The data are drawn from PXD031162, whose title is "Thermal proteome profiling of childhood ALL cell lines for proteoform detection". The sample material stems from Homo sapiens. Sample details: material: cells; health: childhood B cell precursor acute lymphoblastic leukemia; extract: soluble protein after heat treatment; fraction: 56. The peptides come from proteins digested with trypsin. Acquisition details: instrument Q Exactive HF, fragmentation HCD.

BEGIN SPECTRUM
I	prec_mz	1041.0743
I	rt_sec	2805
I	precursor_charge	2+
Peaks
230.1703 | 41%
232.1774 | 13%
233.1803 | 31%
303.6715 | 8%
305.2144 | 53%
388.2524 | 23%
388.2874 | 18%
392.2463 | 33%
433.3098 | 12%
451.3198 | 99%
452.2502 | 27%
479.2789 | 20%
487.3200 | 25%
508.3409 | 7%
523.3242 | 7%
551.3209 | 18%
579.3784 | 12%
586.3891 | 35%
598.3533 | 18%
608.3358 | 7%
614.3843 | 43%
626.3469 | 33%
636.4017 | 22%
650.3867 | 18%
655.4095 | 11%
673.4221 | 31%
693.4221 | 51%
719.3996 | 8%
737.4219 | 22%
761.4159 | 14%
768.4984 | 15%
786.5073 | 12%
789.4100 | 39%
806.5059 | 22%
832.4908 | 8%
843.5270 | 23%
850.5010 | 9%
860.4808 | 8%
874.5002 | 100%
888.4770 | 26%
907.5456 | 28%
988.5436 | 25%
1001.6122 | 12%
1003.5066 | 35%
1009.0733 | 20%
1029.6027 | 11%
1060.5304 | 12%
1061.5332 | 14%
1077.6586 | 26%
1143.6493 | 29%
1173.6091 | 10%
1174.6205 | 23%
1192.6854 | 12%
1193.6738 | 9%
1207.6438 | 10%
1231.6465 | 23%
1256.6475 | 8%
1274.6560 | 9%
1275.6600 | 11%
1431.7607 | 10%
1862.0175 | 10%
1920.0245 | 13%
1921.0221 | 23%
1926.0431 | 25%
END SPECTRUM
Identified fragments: 451.3198 [y1] | 614.3843 [y2] | 874.5002 [y4] | 988.5436 [y5] | 1174.6205 [y6] | 1231.6465 [y7] | 1431.7607 [y9] | 452.2502 [b1] | 551.3209 [b2] | 650.3867 [b3] | 737.4219 [b4] | 850.5010 [b5] | 1207.6438 [b8] | 433.3098 [y1-H2O] | 487.3200 [b2-CH4SO] | 586.3891 [b3-CH4SO] | 673.4221 [b4-CH4SO] | 786.5073 [b5-CH4SO] | 832.4908 [b5-H2O] | 843.5270 [b6-CH4SO] | 1029.6027 [b7-CH4SO] | 1143.6493 [b8-CH4SO] | 523.3242 [a2] | 1009.0733 [precursor-CH4SO^2] | 305.2144 [whole tag]
Putative peptide: (tmtpro)-M(ox)VVSIGWNPYYK(tmtpro)
Est. probability: 0.99
Modified residues: a TMTpro tag on the N-terminus, oxidation on M1 and a TMTpro tag on K12 | Chemical formula: C86[13C]14H151N17[15N]4O24S | Theoretical neutral mass: 2080.1313 Da | Error: +1.3 ppm | Share of listed intensity explained: 48% | Bond coverage: 10 of 11 | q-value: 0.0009 | Organism: Homo sapiens | Neutral mass: 2080.134 Da | Stretches of unproven order: P9-Y10